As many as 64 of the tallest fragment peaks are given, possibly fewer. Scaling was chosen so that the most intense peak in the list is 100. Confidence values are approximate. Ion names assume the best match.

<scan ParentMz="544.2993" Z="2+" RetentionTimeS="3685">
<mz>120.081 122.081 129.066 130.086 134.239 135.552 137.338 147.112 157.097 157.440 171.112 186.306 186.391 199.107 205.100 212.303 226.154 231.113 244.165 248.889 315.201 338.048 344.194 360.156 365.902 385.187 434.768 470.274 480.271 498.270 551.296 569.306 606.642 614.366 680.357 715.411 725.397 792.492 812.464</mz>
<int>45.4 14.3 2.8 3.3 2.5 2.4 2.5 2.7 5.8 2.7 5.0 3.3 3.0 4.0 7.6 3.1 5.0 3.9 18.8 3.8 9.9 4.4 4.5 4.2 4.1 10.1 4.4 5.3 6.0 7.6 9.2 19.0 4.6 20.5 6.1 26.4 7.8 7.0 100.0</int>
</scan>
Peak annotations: 120.081 F immonium; 129.066 b2; 130.086 y1-NH3; 147.112 y1; 171.112 PT-CO internal; 199.107 PT internal; 226.154 y2-H2O; 244.165 y2; 315.201 y3; 385.187 PTW internal; 480.271 y8++; 498.270 PTWL internal; 569.306 PTWLA internal; 614.366 y5; 715.411 y6; 812.464 y7
Match: GAFPTWLAPK 0.99
Chemical formula: C54H78N12O12; Error: -2.0 ppm; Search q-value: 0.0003; Protein match: Threonine--tRNA ligase (thrS, P67584); Order not fixed by the main ion series: G1-A2, W6-L7

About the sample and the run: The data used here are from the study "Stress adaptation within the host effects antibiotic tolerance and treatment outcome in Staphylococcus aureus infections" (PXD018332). The analysed material came from Staphylococcus aureus. The study asks how host-mediated stress (acidic pH, neutrophils, murine abscesses) and antibiotic treatment promote antibiotic-tolerant persisters in Staphylococcus aureus. Proteomics of insoluble protein fractions was used to link protein aggregation with dormancy and regrowth. The sample: extract: insoluble protein fraction, trypsin digest. Proteolysis was carried out with trypsin. Measured on Q Exactive.